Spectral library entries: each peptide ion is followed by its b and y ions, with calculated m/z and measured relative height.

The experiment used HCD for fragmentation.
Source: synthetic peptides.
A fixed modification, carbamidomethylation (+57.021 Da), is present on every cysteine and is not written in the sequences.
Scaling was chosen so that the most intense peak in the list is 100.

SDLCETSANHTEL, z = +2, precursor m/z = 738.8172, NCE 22
132.10 3 y1
203.07 11 b2
261.14 5 y2
316.15 36 b3
362.19 7 y3
476.18 37 b4
499.25 13 y4
558.22 2 b10(2+)
581.25 49 y10(2+)
605.22 37 b5
608.75 7 b11(2+)
613.29 27 y5
637.79 79 y11(2+)
673.27 100 b12(2+)
684.33 34 y6
695.30 3 y12(2+)
706.27 29 b6
771.36 76 y7
793.30 9 b7
864.34 8 b8
872.41 89 y8
978.38 4 b9
1001.45 81 y9
1115.44 8 b10
1161.48 62 y10
1216.49 12 b11
1274.57 7 y11
1345.53 6 b12

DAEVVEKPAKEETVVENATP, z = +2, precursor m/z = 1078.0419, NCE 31
116.07 9 y1
187.07 26 b2
217.12 11 y2
316.11 100 b3
415.18 88 b4
514.25 40 b5
643.29 25 b6
713.86 6 b13(2+)
763.39 6 b14(2+)
771.39 6 b7
812.93 7 b15(2+)
868.44 4 b8
877.45 9 b16(2+)
934.47 9 b17(2+)
939.48 8 b9
969.99 21 b18(2+)
1020.51 21 b19(2+)
1020.53 21 y19(2+)
1067.57 6 b10
1325.66 4 b12

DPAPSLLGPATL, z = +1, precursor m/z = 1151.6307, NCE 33
132.10 1 y1
213.09 19 b2
233.15 30 y2
284.12 60 b3
304.19 4 y3
381.18 19 b4
401.24 78 y4
458.26 71 y5
468.21 31 b5
571.34 34 y6
581.29 82 b6
684.43 10 y7
694.38 100 b7
751.40 54 b8
771.46 1 y8
848.45 2 b9
868.51 50 y9
919.49 9 b10
939.55 4 y10
1020.54 5 b11
1036.60 3 y11

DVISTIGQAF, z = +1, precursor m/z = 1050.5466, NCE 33
166.09 8 y1
215.10 52 b2
237.12 7 y2
328.19 100 b3
365.18 4 y3
415.22 10 b4
422.20 5 y4
516.27 8 b5
535.29 6 y5
629.35 5 b6
636.34 3 y6
686.37 4 b7
885.47 5 b9

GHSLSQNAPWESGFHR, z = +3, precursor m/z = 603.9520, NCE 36
175.12 28 y1
195.09 29 b2
258.64 1 y4(2+)
282.12 20 b3
302.15 3 y5(2+)
305.65 1 b6(2+)
312.18 8 y2
362.67 7 b7(2+)
366.67 1 y6(2+)
395.20 10 b4
398.19 5 b8(2+)
459.25 5 y3
459.71 3 y7(2+)
482.24 13 b5
508.24 21 y8(2+)
516.27 17 y4
603.30 64 y5
610.29 25 b6
676.30 1 b13(2+)
708.33 1 y12(2+)
724.34 26 b7
732.34 67 y6
795.37 22 b8
918.42 54 y7
1015.47 100 y8
1086.51 5 y9
1200.55 3 y10

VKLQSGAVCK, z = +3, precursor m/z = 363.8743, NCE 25
147.11 14 y1
203.61 7 y3(2+)
228.17 9 b2
235.16 1 b4(2+)
239.13 6 y4(2+)
267.64 3 y5(2+)
278.68 3 b5(2+)
307.14 63 y2
307.19 2 b6(2+)
311.15 5 y6(2+)
341.25 3 b3
375.18 1 y7(2+)
406.21 60 y3
431.73 2 y8(2+)
469.31 2 b4
477.25 37 y4
495.77 100 y9(2+)
534.27 41 y5
613.37 4 b6
621.30 38 y6
684.40 10 b7
749.36 9 y7
862.45 9 y8

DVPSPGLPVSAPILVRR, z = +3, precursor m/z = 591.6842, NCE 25
175.12 1 y1
215.10 12 b2
312.16 2 b3
377.26 1 y6(2+)
399.19 2 b4
456.29 1 y8(2+)
496.24 1 b5
554.35 27 y10(2+)
610.90 2 y11(2+)
639.41 6 y12(2+)
687.93 100 y13(2+)
731.45 20 y14(2+)
779.98 73 y15(2+)

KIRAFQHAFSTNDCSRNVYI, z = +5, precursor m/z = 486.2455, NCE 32
132.10 98 y1
242.19 6 b2
295.17 16 y2
318.19 3 b8(3+)
367.21 6 b9(3+)
372.73 2 b6(2+)
396.22 5 b10(3+)
441.26 49 b7(2+)
467.92 2 b12(3+)
476.78 100 b8(2+)
506.26 7 b13(3+)
550.31 41 b9(2+)
593.83 15 b10(2+)
640.65 25 b16(3+)
644.35 10 b11(2+)
678.66 91 b17(3+)
701.37 12 b12(2+)
711.69 8 b18(3+)
744.45 9 b6
751.41 3 y6
758.89 10 b13(2+)
881.51 4 b7
1017.49 5 b17(2+)

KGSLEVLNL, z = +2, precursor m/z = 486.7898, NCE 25
132.10 34 y1
186.12 1 b2
246.14 49 y2
258.14 1 b5(2+)
273.16 1 b3
307.68 4 b6(2+)
359.23 7 y3
364.22 15 b7(2+)
386.24 4 b4
421.24 7 b8(2+)
458.30 2 y4
515.28 18 b5
587.34 1 y5
614.35 100 b6
727.43 81 b7
841.48 56 b8

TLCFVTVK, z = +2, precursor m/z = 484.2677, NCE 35
147.11 63 y1
215.14 40 b2
246.18 12 y2
297.19 9 y5(2+)
347.23 41 y3
375.17 5 b3
433.74 5 y7(2+)
446.30 17 y4
593.37 30 y5
753.40 100 y6
866.48 7 y7

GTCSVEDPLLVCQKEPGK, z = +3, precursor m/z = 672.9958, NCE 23
147.11 1 y1
159.08 12 b2
301.19 12 y3
319.11 8 b3
406.14 3 b4
473.24 2 y8(2+)
505.21 7 b5
529.79 2 y9(2+)
634.86 27 y11(2+)
692.37 21 y12(2+)
756.89 97 y13(2+)
806.42 48 y14(2+)
846.41 6 y7
849.94 100 y15(2+)
929.96 55 y16(2+)
945.48 4 y8
1058.57 2 y9

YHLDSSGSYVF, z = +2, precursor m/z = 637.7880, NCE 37
166.09 60 y1
265.15 17 y2
301.13 100 b2
414.21 47 b3
424.18 2 b8(2+)
529.24 31 b4
616.27 14 b5
703.30 10 b6
760.33 19 b7
847.36 50 b8
1010.42 14 b9
1109.49 1 b10

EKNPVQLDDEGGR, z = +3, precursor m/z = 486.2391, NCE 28
175.12 4 y1
232.14 4 y2
258.14 5 b2
267.12 1 y5(2+)
284.66 3 b5(2+)
289.16 37 y3
324.63 2 y6(2+)
348.69 3 b6(2+)
372.19 12 b3
381.17 8 y7(2+)
418.20 38 y4
445.20 4 y8(2+)
469.24 6 b4
533.23 57 y5
543.26 5 y10(2+)
568.31 13 b5
600.29 3 y11(2+)
648.26 100 y6
664.33 3 y12(2+)
696.37 12 b6
761.34 84 y7
889.40 50 y8